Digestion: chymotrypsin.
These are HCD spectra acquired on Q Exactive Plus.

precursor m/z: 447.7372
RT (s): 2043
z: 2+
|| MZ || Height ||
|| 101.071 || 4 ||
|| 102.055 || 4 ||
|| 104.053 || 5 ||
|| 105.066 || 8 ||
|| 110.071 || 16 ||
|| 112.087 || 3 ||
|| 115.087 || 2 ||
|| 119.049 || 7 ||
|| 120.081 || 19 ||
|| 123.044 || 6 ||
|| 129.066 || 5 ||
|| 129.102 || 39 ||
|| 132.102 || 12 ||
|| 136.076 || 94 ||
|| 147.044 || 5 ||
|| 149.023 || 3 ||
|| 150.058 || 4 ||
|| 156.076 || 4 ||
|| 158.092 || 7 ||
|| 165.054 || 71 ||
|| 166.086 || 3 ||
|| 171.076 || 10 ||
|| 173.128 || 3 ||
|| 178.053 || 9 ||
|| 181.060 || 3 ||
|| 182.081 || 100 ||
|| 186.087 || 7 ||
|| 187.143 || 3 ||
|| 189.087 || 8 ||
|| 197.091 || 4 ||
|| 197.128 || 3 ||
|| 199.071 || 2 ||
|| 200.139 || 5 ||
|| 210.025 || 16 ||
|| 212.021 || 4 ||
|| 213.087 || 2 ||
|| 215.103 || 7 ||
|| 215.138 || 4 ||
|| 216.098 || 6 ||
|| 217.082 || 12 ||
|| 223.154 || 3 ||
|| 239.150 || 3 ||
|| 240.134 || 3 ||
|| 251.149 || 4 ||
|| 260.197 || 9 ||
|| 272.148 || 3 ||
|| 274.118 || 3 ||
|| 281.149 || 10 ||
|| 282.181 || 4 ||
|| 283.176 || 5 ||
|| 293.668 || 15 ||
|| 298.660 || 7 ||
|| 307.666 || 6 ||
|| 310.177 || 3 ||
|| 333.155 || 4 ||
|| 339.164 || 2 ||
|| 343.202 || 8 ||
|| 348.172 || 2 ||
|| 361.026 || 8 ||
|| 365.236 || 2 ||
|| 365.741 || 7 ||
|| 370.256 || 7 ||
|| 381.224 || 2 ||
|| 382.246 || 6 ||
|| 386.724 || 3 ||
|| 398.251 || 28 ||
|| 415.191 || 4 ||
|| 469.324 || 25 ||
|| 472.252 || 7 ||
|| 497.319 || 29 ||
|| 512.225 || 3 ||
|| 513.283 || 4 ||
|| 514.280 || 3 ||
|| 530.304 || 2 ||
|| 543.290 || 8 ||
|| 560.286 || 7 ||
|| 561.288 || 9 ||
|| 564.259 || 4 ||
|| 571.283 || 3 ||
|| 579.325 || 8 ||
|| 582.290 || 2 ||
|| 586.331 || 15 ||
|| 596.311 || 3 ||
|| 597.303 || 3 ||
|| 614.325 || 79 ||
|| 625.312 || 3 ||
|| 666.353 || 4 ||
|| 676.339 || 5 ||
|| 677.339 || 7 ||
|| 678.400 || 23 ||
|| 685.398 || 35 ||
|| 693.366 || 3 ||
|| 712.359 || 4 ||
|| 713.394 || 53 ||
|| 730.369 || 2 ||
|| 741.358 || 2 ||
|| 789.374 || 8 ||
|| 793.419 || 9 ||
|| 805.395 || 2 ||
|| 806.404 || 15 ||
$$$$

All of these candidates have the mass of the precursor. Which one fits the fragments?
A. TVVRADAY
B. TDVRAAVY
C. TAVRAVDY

Candidate B: TDVRAAVY.

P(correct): 99%
Fragment ions: y1 (182.08) | y2 (281.15) | y5 (579.33) | y7 (793.42) | b2 (217.08) | b4 (472.25) | b5 (543.29) | b5++ (272.15) | b6 (614.33) | b6++ (307.67) | b7 (713.39) | b2-H2O (199.07) | b6-H2O (596.31) | b6-NH3 (597.30) | b6-H2O++ (298.66) | a2 (189.09) | a6 (586.33) | a7 (685.40) | int DV (215.10) | int VRAA (398.25) | imm R-NH3 (112.09) | imm Y (136.08)